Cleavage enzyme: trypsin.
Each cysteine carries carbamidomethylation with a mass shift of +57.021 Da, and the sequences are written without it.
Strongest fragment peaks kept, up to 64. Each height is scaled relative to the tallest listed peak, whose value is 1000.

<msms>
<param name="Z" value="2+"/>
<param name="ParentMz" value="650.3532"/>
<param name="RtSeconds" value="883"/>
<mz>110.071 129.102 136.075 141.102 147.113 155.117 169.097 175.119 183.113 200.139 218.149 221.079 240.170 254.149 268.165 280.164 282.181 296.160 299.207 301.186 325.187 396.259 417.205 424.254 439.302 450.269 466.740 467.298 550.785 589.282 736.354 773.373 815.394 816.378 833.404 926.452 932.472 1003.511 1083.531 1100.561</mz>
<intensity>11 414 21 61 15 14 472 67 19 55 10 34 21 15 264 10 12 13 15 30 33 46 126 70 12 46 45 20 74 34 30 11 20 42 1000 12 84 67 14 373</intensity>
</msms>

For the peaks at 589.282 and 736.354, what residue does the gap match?
The two peaks differ by 147.072; this matches phenylalanine (F), residue mass 147.068.

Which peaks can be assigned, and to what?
{"175.119": "y1", "589.282": "y5", "736.354": "y6", "833.404": "y7", "417.205": "y7 2+", "932.472": "y8", "466.740": "y8 2+", "1003.511": "y9", "1100.561": "y10", "550.785": "y10 2+", "200.139": "b2", "467.298": "b5", "816.378": "y7-NH3", "1083.531": "y10-NH3", "183.113": "b2-NH3", "280.164": "b3-NH3", "450.269": "b5-NH3", "439.302": "a5", "141.102": "PA-CO internal", "169.097": "PA internal", "268.165": "PAV internal", "396.259": "KPAV internal", "110.071": "Imm-H", "136.075": "Imm-Y"}

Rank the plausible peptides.
AKPAVPFGGHYR [0.99]

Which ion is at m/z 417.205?
The ion observed at m/z 417.205 is y7 2+. It represents the last 7 residues (PFGGHYR), charge 2+.

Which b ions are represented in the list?
b2 and b5.

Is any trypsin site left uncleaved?
None.

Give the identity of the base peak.
The ion y7 gives the peak at m/z 833.404; it corresponds to the last 7 residues (PFGGHYR), charge 1+.